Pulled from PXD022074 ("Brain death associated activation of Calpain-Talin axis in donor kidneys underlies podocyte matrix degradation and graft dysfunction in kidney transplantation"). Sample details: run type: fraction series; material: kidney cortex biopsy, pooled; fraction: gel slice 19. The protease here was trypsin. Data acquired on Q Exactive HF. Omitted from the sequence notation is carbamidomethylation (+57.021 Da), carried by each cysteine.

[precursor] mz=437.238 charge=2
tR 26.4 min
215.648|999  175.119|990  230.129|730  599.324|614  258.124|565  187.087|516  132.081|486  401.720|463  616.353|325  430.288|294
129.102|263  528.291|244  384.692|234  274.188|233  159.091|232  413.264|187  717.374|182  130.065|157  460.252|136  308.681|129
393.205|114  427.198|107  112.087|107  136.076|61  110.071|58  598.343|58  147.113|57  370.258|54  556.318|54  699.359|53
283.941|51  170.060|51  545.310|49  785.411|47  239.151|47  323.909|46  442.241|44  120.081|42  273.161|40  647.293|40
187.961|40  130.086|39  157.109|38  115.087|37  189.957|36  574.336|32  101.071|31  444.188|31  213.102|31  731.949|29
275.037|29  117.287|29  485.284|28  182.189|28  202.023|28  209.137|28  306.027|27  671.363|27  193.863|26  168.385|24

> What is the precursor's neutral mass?
First m/z − 1.00728, then × 2: 872.461 Da.

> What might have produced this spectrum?
AWADVRR - 98%

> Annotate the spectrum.
175.119 → y1
230.129 → a2
599.324 → y5-NH3
258.124 → b2
401.720 → y6++
616.353 → y5
430.288 → y3
528.291 → y4-NH3
159.091 → imm(W)
413.264 → y3-NH3
308.681 → y5++
393.205 → y6-NH3++
112.087 → imm(R-NH3)
598.343 → y5-H2O
699.359 → b6
785.411 → y6-NH3
442.241 → internal-ADVR
273.161 → y4++
157.109 → y1-H2O
444.188 → b4
671.363 → a6

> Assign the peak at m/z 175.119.
For m/z 175.119, the assignment is y1: the last residue (R), charge 1+.

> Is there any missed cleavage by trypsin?
Cleavage did not occur after R6; the total is 1.

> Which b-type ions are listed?
b2, b4 and b6.

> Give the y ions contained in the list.
y1, y3, y4, y5 and y6.